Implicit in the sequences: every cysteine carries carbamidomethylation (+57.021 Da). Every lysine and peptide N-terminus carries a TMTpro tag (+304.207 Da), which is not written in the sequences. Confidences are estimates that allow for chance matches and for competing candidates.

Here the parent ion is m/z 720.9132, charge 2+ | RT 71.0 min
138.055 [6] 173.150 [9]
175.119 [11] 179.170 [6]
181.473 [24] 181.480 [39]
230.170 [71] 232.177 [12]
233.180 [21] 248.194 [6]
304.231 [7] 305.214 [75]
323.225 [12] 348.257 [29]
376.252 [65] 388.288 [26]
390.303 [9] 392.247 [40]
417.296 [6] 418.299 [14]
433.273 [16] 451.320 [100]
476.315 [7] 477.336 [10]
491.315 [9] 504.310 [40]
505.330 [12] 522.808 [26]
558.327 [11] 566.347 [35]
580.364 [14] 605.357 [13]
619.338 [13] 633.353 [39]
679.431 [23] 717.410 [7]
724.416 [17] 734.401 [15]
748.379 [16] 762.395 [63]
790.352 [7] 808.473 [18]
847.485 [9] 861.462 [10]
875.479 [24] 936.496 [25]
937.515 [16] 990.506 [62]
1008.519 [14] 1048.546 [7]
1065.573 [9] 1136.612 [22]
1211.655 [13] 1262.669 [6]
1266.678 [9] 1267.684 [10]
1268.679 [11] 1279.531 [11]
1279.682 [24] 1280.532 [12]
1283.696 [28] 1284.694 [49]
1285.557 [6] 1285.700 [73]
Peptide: AQEELDK
Confidence in the match: very likely
Other candidates: AQEEIDK - long shot
Mass alone cannot separate the I and L versions.
Calculated monoisotopic mass: 1439.8117 Da
Share of listed intensity explained: 45%
Precursor neutral mass: 1439.812 Da
Ions assigned, assuming the first:
451.32 → y_1
305.21 → intact tag
376.25 → b_1
762.40 → b_4
990.51 → b_6
504.31 → b_2
633.35 → b_3
566.35 → y_2
348.26 → a_1
875.48 → b_5
679.43 → y_3
808.47 → y_4
937.52 → y_5
734.40 → a_4
605.36 → a_3
847.49 → a_5
1065.57 → y_6
476.32 → a_2
1048.55 → y_6-NH3

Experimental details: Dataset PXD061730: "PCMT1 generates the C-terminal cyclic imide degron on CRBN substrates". Species in the dataset: Homo sapiens and Mus musculus. Sample details: run type: fraction series; material: hippocampus; tmt channels: wild type and Crbn knockout mice (4 each); fraction: 7. Proteolytic enzyme: trypsin. Fragmentation was carried out by HCD, with Orbitrap Eclipse as the instrument.